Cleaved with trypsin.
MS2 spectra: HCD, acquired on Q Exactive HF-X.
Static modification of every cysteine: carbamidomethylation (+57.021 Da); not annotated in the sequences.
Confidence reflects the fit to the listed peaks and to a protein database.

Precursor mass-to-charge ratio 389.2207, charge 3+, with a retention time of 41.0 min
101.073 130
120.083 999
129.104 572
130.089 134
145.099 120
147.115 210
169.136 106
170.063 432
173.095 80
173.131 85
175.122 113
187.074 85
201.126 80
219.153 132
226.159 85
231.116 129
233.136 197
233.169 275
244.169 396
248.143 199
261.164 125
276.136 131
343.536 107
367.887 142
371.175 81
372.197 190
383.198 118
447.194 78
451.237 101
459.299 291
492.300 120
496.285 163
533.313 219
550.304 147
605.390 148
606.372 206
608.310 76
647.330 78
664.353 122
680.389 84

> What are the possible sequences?
1. M[Oxidation]LGELFSKPK (99%)

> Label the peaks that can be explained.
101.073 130 ?
120.083 999 imm(F)
129.104 572 y1-H2O
130.089 134 y1-NH3
145.099 120 ?
147.115 210 y1
169.136 106 ?
170.063 432 ?
173.095 80 ?
173.131 85 ?
175.122 113 ?
187.074 85 ?
201.126 80 ?
219.153 132 ?
226.159 85 y2-H2O
231.116 129 ?
233.136 197 a2
233.169 275 ?
244.169 396 y2
248.143 199 ?
261.164 125 ?
276.136 131 ?
343.536 107 ?
367.887 142 prec-CH4SO+++
371.175 81 ?
372.197 190 ?
383.198 118 b4-CH4SO
447.194 78 b4
451.237 101 ?
459.299 291 y4
492.300 120 ?
496.285 163 b5-CH4SO
533.313 219 ?
550.304 147 ?
605.390 148 ?
606.372 206 y5
608.310 76 ?
647.330 78 ?
664.353 122 ?
680.389 84 ?

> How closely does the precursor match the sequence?
m/z calculated: 389.2144. Resulting error: +16.3 ppm.